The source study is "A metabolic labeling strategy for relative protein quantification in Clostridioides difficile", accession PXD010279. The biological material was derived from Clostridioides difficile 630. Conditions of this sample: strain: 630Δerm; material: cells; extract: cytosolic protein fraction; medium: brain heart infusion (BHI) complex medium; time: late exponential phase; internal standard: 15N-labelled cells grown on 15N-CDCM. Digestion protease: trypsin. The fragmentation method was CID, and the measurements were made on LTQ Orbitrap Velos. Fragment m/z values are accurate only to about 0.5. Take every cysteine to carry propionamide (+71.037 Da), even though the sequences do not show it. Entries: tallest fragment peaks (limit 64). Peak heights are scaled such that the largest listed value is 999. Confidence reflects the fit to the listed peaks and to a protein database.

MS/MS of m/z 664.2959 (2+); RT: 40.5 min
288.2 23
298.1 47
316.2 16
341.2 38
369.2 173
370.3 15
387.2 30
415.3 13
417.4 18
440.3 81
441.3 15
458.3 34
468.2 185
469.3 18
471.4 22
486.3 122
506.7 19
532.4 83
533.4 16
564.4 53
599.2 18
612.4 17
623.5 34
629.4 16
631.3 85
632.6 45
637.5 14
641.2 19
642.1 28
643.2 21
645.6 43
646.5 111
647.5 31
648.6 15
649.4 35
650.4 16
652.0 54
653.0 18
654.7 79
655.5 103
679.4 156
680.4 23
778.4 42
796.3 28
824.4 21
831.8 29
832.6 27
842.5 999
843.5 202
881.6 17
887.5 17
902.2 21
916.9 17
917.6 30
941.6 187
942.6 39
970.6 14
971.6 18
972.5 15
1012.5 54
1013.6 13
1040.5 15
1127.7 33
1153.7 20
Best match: EADAVYM[Oxidation]DELR
Assignment confidence: 99%
Mods: oxidation on M7; Chemical formula: C55H86N14O22S; Theoretical neutral mass: 1326.5762 Da; Matched intensity: 73%; Cleavages seen: 6 of 10; Protein match: GMP synthase [glutamine-hydrolyzing] (guaA, Q18CT8); Measured neutral mass: 1326.577 Da
Fragment ions:
532.4  y4
679.4  y5
842.5  y6
941.6  y7
471.4  y7^2
1012.5  y8
1127.7  y9
564.4  y9^2
387.2  b4
486.3  b5
649.4  b6
796.3  b7
824.4  y6-H2O
298.1  b3-H2O
369.2  b4-H2O
468.2  b5-H2O
631.3  b6-H2O
778.4  b7-H2O
458.3  a5
655.5  precursor-H2O^2
370.3  b4-H2O isotope
469.3  b5-H2O isotope
533.4  y4 isotope
650.4  b6 isotope
680.4  y5 isotope
843.5  y6 isotope
942.6  y7 isotope
1013.6  y8 isotope